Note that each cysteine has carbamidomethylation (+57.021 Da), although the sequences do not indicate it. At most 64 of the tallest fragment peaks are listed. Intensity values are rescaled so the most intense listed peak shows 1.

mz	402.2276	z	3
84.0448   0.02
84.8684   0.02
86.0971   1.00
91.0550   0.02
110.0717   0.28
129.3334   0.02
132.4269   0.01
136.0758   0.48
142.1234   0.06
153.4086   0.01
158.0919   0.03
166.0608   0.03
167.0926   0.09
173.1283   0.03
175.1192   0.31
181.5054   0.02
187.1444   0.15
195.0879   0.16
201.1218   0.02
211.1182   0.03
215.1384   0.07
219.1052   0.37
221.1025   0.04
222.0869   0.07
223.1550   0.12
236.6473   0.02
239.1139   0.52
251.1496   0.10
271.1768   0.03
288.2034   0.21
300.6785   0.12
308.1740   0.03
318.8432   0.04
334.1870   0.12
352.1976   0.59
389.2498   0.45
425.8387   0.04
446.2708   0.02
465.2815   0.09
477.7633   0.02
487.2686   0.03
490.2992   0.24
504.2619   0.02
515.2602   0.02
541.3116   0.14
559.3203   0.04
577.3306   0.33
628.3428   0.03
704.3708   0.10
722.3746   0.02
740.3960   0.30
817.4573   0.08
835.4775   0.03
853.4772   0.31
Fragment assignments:
| m/z | ion |
|---|---|
| 86.10 | imm L/I |
| 352.20 | b3 |
| 239.11 | int(TH) |
| 136.08 | imm Y |
| 389.25 | y3 |
| 577.33 | y5 |
| 175.12 | y1 |
| 853.48 | y7 |
| 740.40 | y6 |
| 110.07 | imm H |
| 490.30 | y4 |
| 288.20 | y2 |
| 187.14 | a2 |
| 223.16 | int(HI-CO) |
| 334.19 | b3-H2O |
| 251.15 | int(HI) |
| 465.28 | b4 |
| 215.14 | b2 |
| 559.32 | y5-H2O |
| 221.10 | int(TH-H2O) |
| 628.34 | b5 |
| 211.12 | int(TH-CO) |
| 158.09 | y1-NH3 |
| 271.18 | y2-NH3 |
| 835.48 | y7-H2O |
| 515.26 | int(THIY) |
| 722.37 | y6-H2O |
| 236.65 | y4-H2O 2+ |
First choice: ITHIYSTTLR
Match confidence: 0.99
PTMs: none | Chemical formula: C54H89N15O16 | Error: -0.2 ppm | Explained intensity: 79% | Backbone bonds with an ion: 8 of 9 | Protein match: Calcium-transporting ATPase sarcoplasmic/endoplasmic reticulum type (SERCA, P22700) | Protein's organism: Drosophila melanogaster | Observed mass: 1203.661 Da | Order not shown by the fragments: I1-T2

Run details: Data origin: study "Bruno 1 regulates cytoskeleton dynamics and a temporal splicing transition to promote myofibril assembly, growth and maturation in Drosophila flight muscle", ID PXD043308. The specimen is from Drosophila melanogaster. Sample details: material: flight muscle. Protease for the digest: trypsin. Fragmentation was carried out by HCD, with Q Exactive HF as the instrument.